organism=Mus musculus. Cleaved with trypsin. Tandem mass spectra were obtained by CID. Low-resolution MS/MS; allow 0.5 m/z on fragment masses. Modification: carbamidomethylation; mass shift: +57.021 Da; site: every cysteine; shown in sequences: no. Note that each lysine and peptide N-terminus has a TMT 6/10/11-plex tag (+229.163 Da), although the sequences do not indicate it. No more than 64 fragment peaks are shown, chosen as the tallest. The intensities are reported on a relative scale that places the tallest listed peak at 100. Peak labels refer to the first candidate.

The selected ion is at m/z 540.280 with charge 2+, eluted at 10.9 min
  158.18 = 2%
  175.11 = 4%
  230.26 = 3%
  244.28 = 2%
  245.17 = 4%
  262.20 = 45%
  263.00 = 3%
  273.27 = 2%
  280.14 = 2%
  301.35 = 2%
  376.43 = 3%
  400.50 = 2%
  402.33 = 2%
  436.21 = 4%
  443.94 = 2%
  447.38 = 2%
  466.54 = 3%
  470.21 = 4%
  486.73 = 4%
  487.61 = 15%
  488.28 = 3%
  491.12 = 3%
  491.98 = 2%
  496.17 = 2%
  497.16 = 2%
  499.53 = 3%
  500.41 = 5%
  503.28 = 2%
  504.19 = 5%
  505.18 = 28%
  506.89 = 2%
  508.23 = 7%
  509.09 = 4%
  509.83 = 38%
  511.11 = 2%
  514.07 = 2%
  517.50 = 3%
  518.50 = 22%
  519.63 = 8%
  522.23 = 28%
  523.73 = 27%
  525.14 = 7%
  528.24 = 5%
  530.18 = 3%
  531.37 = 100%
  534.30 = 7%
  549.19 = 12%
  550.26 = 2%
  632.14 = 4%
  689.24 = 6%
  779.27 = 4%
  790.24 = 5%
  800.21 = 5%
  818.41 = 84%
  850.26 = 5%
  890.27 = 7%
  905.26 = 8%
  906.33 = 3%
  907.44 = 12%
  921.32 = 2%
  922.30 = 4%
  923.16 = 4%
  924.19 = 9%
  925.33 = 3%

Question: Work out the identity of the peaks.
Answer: 175.11 is y1 +R, 262.20 is y2 +S, 549.19 is y5 +TGE, 779.27 is y7 +TE, 301.35 is b1 +A, 402.33 is b2 +T, 689.24 is b5 +ETG, 818.41 is b6 +E, 905.26 is b7 +S, 245.17 is y2-NH3, 273.27 is a1, 503.28 is a3, 550.26 is y5 13C, 906.33 is b7 13C

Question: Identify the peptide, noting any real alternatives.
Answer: ATETGESR
Conf.: very strong, 99%

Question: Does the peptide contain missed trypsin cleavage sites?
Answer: None were missed.